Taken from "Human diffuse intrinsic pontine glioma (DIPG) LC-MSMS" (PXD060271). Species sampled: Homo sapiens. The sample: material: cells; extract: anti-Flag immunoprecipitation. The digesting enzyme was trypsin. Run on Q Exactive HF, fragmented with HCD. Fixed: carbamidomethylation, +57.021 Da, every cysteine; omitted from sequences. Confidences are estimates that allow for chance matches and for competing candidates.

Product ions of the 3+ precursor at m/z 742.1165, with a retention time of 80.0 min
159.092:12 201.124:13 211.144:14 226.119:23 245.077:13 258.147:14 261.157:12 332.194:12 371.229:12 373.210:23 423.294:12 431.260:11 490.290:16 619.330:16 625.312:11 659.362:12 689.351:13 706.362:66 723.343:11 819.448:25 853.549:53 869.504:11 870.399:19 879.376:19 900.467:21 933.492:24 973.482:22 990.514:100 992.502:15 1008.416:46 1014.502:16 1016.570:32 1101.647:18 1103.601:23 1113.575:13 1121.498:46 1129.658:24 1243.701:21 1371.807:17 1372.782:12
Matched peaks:
y2 261.157
y3 332.194
y4 431.260
b5 659.362
y8 853.549
b7 869.504
b8 1016.570
b9 1129.658
b10 1243.701
b11 1371.807
Candidate sequences:
1. FQNIRPLFINKPLIVVANK, firm
Modified residues: none | Mass error: +0.9 ppm | Intensity explained: 23% | Cleavages seen: 9 of 18 | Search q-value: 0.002 | Protein: GTP-binding protein 4 (GTPBP4, Q9BZE4) | Protein positions: 272-290 | Specificity: one end was not made by the enzyme | Order taken from the database: F1-R5, P6-L7, P12-V15, N18-K19